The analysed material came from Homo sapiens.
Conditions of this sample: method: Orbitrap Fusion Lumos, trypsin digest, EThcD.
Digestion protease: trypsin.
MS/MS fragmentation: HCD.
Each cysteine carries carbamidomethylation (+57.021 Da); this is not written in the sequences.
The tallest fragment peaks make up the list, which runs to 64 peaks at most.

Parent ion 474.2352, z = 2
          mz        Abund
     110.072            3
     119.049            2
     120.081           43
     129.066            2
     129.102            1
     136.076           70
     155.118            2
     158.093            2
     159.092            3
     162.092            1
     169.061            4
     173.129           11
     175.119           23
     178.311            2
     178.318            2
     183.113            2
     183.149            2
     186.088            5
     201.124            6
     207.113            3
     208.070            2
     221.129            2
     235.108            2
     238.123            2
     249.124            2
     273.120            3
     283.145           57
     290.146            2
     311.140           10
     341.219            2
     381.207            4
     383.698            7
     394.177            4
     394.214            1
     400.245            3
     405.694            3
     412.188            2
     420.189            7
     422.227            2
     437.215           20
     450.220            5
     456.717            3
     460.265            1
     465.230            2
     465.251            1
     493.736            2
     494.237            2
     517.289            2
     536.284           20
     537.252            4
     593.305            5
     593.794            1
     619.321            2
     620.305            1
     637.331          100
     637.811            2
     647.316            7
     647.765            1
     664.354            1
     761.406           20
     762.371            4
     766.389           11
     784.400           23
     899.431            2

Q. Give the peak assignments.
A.
* 120.081 = immonium F
* 136.076 = immonium Y
* 158.093 = y1-NH3
* 173.129 = internal TV-CO
* 175.119 = y1
* 183.113 = internal TV-H2O
* 201.124 = internal TV
* 221.129 = internal FT-CO
* 249.124 = internal FT
* 273.120 = y2-NH3
* 283.145 = a2
* 290.146 = y2
* 311.140 = b2
* 383.698 = y6-H2O^2
* 394.177 = b3-H2O
* 412.188 = b3
* 420.189 = y3-NH3
* 437.215 = y3
* 465.230 = prec-H2O^2
* 536.284 = y4
* 619.321 = y5-H2O
* 620.305 = y5-NH3
* 637.331 = y5
* 766.389 = y6-H2O
* 784.400 = y6

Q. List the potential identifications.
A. YFTVFDR
Estimated probability: 99%
Other candidates: none in contention